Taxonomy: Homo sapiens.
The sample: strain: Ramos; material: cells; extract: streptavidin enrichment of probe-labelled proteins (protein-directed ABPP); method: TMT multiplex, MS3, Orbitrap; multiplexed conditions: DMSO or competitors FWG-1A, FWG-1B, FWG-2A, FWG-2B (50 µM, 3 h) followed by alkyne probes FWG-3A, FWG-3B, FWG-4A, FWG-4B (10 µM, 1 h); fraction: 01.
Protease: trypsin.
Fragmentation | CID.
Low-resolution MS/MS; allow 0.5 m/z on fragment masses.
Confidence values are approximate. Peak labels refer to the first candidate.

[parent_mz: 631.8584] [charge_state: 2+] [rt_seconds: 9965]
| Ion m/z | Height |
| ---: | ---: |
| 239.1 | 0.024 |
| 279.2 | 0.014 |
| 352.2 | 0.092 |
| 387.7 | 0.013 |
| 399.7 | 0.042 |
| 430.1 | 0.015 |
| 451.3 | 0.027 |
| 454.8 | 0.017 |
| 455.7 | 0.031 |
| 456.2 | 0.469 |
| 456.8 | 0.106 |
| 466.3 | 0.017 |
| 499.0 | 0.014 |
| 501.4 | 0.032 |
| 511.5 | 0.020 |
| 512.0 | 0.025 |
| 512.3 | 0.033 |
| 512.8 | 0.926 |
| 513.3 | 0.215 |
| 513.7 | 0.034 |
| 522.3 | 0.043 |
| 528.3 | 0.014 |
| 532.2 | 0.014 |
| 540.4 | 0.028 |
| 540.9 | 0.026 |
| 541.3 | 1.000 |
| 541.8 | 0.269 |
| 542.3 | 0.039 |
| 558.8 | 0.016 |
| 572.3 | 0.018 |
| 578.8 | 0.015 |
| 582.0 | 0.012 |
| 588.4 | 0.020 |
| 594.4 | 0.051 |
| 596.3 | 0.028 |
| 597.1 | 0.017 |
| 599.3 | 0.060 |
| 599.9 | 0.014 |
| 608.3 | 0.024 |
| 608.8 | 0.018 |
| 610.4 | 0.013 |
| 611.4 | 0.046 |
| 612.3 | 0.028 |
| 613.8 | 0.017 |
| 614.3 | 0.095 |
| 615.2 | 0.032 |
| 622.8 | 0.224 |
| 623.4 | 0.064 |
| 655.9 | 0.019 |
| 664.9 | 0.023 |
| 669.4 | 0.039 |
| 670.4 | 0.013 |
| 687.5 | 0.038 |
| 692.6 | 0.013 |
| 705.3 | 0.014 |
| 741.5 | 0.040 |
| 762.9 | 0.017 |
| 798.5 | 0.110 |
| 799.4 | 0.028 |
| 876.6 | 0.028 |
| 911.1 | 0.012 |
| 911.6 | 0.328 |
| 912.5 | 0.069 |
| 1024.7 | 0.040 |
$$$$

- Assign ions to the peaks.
  239.1 -> y2 +GY | 352.2 -> y3 +L | 522.3 -> y5 +GL | 669.4 -> y6 +F | 594.4 -> b3 +(+304.21)-AAF | 741.5 -> b4 +F | 798.5 -> b5 +G | 911.6 -> b6 +L | 1024.7 -> b7 +L | 622.8 -> precursor-18^2 | 670.4 -> y6+i | 799.4 -> b5+i | 912.5 -> b6+i

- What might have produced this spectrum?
  (+304.21)-AAFFGLLGY
How sure: near certain
Close rivals: n/a

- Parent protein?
  TraB domain-containing protein (TRABD, Q9H4I3), residues 336 to 344.

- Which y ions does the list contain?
  y2, y3, y5 and y6.

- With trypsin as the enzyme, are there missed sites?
  No missed cleavages.